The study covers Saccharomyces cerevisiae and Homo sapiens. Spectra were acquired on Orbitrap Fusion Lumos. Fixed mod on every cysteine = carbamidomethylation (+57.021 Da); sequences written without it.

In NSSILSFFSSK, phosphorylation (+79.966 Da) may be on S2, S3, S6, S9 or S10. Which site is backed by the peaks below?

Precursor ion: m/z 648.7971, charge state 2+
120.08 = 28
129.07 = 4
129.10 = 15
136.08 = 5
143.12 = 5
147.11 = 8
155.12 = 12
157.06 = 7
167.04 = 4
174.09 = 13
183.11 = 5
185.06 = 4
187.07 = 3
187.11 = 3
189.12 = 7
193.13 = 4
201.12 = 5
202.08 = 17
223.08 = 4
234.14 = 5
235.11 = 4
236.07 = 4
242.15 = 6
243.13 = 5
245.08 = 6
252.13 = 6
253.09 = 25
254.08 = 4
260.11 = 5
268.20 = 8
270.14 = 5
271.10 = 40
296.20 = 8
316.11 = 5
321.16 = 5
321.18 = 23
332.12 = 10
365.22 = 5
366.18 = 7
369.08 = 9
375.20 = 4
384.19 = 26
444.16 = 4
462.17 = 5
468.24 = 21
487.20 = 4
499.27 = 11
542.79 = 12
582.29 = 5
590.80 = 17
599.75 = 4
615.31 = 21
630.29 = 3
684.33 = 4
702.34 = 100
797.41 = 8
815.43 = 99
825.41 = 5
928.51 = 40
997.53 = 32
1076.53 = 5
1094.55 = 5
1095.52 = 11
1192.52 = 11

With the modification at S3, the peptide reads NSS(ph)ILSFFSSK. Compatible with b2 at 202.08 and y9 at 1095.52: S3. Not compatible: S2. When tested against y6 at 702.34, y7 at 815.43 and y8 at 928.51, the placement at S3 holds and the placement at S6 does not. The modification must be on S3, not on S9, to fit y6 at 702.34, y7 at 815.43 and y8 at 928.51.

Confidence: 99%
Matched peaks:
m/z 147.11: y1
m/z 234.14: y2
m/z 321.18: y3
m/z 468.24: y4
m/z 615.31: y5
m/z 702.34: y6
m/z 815.43: y7
m/z 928.51: y8
m/z 1095.52: y9
m/z 202.08: b2
m/z 369.08: b3
m/z 129.10: y1-H2O
m/z 684.33: y6-H2O
m/z 797.41: y7-H2O
m/z 997.53: y9-H3PO4
m/z 499.27: y9-H3PO4 2+
m/z 542.79: y10-H3PO4 2+
m/z 185.06: b2-NH3
m/z 271.10: b3-H3PO4
m/z 384.19: b4-H3PO4
m/z 174.09: a2
m/z 183.11: internal LS-H2O
m/z 201.12: internal LS
m/z 235.11: internal SF
m/z 120.08: imm(F)